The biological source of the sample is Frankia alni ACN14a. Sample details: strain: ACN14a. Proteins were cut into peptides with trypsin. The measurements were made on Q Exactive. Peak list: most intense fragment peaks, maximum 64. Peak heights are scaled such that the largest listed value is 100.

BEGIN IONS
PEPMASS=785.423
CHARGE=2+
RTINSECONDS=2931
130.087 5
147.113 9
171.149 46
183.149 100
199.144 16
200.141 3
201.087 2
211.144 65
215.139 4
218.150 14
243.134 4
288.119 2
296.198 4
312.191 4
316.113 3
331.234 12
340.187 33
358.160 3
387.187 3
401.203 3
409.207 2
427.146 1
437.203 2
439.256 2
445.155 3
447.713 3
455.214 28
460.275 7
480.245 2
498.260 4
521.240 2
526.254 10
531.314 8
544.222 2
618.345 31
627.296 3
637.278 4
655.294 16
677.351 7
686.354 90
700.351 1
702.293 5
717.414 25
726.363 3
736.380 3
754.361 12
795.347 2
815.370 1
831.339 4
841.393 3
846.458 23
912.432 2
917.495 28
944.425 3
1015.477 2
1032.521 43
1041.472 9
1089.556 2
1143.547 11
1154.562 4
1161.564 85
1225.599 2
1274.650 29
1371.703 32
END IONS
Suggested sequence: VVPLEDAEVSAELAK
Est. probability: 0.99
Modifications: none
Molecular formula: C69H116N16O25
Theoretical neutral mass: 1568.8298 Da
Bond coverage: 13 of 14
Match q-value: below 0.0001
From protein: Dihydrolipoyl dehydrogenase (lpd, Q0RJR2)
Position in protein: 192-206
Species: Frankia alni
Neutral mass: 1568.831 Da
Order taken from the database: none
Matched peaks: 130.087 (y_1-NH3), 147.113 (y_1), 171.149 (a_2), 183.149 (internal-PL-CO), 199.144 (b_2), 200.141 (y_2-H2O), 201.087 (internal-AE), 211.144 (internal-PL), 215.139 (internal-LE-CO), 218.150 (y_2), 243.134 (internal-LE), 288.119 (internal-SAE), 296.198 (b_3), 316.113 (internal-EDA), 331.234 (y_3), 340.187 (internal-PLE), 358.160 (internal-LED), 387.187 (internal-AEVS), 401.203 (internal-SAEL), 439.256 (internal-VPLE), 445.155 (internal-EDAE), 455.214 (internal-PLED), 460.275 (y_4), 526.254 (internal-PLEDA), 531.314 (y_5), 618.345 (y_6), 655.294 (internal-PLEDAE), 677.351 (y_13-H2O++), 686.354 (y_13++), 717.414 (y_7), 846.458 (y_8), 917.495 (y_9), 1032.521 (y_10), 1143.547 (y_11-H2O), 1161.564 (y_11), 1274.650 (y_12), 1371.703 (y_13)